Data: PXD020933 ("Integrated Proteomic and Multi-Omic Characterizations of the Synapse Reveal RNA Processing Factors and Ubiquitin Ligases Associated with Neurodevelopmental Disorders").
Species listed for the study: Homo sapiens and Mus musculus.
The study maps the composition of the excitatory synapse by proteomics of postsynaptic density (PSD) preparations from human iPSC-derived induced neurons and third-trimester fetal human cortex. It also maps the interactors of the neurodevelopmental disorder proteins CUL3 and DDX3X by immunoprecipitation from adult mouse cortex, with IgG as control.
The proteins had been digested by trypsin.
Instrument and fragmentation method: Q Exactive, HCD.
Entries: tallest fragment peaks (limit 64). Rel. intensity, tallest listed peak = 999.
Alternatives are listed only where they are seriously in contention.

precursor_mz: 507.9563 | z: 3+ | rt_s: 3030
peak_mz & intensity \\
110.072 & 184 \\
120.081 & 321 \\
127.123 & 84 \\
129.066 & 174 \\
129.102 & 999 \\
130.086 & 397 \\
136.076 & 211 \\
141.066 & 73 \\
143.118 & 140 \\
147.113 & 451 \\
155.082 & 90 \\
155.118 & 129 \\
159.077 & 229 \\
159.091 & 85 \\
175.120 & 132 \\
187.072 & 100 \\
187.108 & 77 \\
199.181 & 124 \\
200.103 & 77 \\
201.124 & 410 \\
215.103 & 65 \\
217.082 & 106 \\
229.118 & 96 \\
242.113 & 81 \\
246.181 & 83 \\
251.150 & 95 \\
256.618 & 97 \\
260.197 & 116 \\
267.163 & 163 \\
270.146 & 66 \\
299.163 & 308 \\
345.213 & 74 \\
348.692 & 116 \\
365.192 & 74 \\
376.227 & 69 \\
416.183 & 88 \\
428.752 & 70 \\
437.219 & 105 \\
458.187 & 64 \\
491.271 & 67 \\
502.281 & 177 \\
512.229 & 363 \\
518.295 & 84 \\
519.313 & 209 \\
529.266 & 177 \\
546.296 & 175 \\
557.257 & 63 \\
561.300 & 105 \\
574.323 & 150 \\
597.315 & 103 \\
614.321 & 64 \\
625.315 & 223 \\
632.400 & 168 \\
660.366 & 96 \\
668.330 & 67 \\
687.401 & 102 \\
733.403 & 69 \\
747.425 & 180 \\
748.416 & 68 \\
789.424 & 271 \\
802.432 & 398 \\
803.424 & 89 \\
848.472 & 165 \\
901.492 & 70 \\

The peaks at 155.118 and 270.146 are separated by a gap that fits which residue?
Taking the difference yields 115.028, in agreement with aspartate (D), residue mass 115.027.

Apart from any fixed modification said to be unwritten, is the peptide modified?
Yes, namely an acetaldehyde adduct on the N-terminus.

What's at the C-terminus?
K (lysine).

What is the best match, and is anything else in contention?
1) [Delta:H(2)C(2)]-KDYLKTDISTALK (prob. 90%)

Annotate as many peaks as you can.
127.12 [a1] | 129.10 [y1-H2O] | 130.09 [y1-NH3] | 136.08 [Imm-Y] | 147.11 [y1] | 155.12 [b1] | 260.20 [y2] | 270.15 [b2] | 416.18 [b3-NH3] | 437.22 [b7-NH3++] | 502.28 [b8++] | 518.30 [a4] | 519.31 [y5] | 529.27 [b4-NH3] | 546.30 [b4] | 632.40 [y6] | 747.43 [y7] | 848.47 [y8]

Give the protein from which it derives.
Neurofilament medium polypeptide (NEFM, P07197, Homo sapiens), residues 259 to 271; it is shared, with other genes numbering 1.

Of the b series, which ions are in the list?
b1, b2, b4 and b8.

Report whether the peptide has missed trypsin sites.
2, located after K1 and K5.

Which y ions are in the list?
y1, y2, y5, y6, y7 and y8.